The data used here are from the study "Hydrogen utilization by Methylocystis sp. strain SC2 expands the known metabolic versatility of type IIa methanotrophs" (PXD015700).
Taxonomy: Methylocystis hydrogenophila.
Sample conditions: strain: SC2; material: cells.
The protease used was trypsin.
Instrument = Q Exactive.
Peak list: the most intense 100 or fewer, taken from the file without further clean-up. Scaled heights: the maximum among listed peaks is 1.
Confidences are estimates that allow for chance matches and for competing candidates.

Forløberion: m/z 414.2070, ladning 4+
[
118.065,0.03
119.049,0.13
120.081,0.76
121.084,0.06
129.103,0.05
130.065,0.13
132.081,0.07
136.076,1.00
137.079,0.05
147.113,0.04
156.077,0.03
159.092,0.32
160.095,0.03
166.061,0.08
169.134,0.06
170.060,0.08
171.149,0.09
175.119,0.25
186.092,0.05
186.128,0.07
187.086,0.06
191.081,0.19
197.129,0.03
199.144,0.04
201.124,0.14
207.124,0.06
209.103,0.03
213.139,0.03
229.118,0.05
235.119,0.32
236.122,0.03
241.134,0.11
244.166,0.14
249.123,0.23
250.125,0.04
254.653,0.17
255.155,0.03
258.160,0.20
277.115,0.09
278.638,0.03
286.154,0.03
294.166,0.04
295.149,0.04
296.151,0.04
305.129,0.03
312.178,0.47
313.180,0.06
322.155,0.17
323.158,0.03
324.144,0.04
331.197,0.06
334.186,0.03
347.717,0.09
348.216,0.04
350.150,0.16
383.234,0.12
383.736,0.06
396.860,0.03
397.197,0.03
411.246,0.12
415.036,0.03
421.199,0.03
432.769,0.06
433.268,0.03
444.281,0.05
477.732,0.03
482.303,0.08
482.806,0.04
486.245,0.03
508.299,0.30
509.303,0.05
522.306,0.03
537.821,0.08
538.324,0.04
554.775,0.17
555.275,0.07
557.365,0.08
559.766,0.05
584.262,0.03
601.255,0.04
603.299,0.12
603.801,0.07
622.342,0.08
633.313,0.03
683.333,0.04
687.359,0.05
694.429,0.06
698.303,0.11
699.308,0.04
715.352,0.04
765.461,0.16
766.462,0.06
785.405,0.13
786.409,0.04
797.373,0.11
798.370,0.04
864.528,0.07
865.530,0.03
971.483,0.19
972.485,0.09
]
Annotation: 175.119 = y1 +R, 312.178 = y2 +H, 411.246 = y3 +V, 508.299 = y4 +P, 254.653 = y4²⁺, 622.342 = y5 +N, 785.405 = y6 +Y, 971.483 = y7 +W, 486.245 = y7²⁺, 554.775 = y8²⁺ +H, 603.299 = y9²⁺ +P, 350.150 = b2 +YW, 683.333 = b5 +VPH, 294.166 = y2-H2O, 295.149 = y2-NH3, 477.732 = y7-NH3²⁺, 322.155 = a2, 169.134 = int(VP-CO), 197.129 = int(VP), 207.124 = int(PH-CO), 235.119 = int(PH), 258.160 = int(WV-CO), 286.154 = int(WV), 296.151 = int(HW-CO), 324.144 = int(HW), 334.186 = int(VPH), 421.199 = int(PHW), 584.262 = int(PHWY), 601.255 = int(HWYN), 698.303 = int(PHWYN), 136.076 = Imm-Y, 159.092 = Imm-W, 137.079 = Imm-Y 13C, 160.095 = Imm-W 13C, 236.122 = int(PH) 13C, 255.155 = y4²⁺ 13C, 313.180 = y2 13C, 323.158 = a2 13C, 509.303 = y4 13C, 555.275 = y8²⁺ 13C, 603.801 = y9²⁺ 13C, 699.308 = int(PHWYN) 13C, 786.409 = y6 13C, 972.485 = y7 13C
Candidates, best first:
  YWVPHWYNPVHR [firm, 99%]
PTMs: none
Molecular formula: C82H104N22O16
Explained intensity: 55%
Bonds covered: 10 of 11
Neutral mass: 1652.799 Da
Looks chimeric with: FEVVAHLLSPK/3 at m/z 413.91, with 147.113 = y1, 244.166 = y2, 331.197 = y3, 444.281 = y4, 557.365 = y5, 694.429 = y6, 765.461 = y7, 864.528 = y8